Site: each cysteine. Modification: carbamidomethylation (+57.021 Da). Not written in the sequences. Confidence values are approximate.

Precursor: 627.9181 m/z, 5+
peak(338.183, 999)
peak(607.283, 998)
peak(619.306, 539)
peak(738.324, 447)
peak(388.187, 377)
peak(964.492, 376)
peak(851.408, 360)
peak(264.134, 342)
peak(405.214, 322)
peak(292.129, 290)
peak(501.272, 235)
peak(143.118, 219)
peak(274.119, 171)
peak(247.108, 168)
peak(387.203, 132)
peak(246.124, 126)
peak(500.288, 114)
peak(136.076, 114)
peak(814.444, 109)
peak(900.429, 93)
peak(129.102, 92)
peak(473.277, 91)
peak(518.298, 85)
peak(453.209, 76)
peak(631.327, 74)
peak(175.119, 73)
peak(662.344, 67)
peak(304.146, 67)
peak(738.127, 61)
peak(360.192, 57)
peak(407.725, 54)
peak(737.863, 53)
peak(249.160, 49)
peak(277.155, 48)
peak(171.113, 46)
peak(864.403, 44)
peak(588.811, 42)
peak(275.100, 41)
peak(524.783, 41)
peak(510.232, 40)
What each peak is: {"y1": 175.119, "y7": 814.444, "y7++": 407.725, "y9++": 524.783, "y11++": 588.811, "y12++": 662.344, "y16++": 864.403, "y17+++": 619.306, "b2": 171.113, "b8++": 473.277, "a2": 143.118, "imm(Y)": 136.076}
Proposed peptide: GLQYLLEKGDYKDSSDFGAPHPQVQ(deam)SVR - 40% / GLQYLLEKGDYKDSSDFGAPHPQ(deam)VQSVR - 40%

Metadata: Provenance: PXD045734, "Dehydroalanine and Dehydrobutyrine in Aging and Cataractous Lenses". The biological material was derived from Homo sapiens. Sample conditions: material: lens fiber cells; extract: urea-insoluble fraction; lens region: cortex. Proteins were digested with trypsin. Instrument: Q Exactive; fragmentation: HCD.